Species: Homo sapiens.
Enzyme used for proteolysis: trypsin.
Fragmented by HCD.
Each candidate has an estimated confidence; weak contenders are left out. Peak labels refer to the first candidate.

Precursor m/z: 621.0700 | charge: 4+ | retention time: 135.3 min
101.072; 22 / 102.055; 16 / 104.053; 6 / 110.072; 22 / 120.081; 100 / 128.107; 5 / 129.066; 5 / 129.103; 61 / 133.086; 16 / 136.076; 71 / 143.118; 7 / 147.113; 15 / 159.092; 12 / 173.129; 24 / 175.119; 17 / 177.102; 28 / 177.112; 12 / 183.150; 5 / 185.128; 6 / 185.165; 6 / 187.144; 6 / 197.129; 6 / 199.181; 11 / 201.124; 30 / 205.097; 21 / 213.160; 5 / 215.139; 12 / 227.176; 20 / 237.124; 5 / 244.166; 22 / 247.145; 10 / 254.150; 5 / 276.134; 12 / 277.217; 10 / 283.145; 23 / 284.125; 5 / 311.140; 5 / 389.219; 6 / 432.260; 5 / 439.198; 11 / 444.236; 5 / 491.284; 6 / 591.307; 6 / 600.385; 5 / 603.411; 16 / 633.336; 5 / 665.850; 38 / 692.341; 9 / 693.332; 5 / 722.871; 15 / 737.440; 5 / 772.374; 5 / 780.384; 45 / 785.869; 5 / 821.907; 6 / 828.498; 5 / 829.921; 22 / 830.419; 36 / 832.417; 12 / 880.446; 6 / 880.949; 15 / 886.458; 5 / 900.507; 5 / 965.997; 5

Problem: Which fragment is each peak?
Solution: immonium Q at 101.072, immonium H at 110.072, immonium F at 120.081, y1-H2O at 129.103, immonium Y at 136.076, y1 at 147.113, internal IV-CO at 185.165, internal TI-CO at 187.144, internal TI-H2O at 197.129, internal IV at 213.160, internal TI at 215.139, y2 at 244.166, internal FQ at 276.134, a2 at 283.145, internal PAD at 284.125, b2 at 311.140, internal FQI at 389.219, b3 at 439.198, y11+++ at 444.236, y15+++ at 591.307, y5 at 600.385, y11++ at 665.850, b6-H2O at 692.341, b6-NH3 at 693.332, y12++ at 722.871, y6 at 737.440, y13++ at 780.384, y14++ at 829.921, y14++ 13C at 830.419, y15++ at 886.458, y7 at 900.507

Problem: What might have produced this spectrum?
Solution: YFQIGTIVDNPADFYHSRIPK [99%]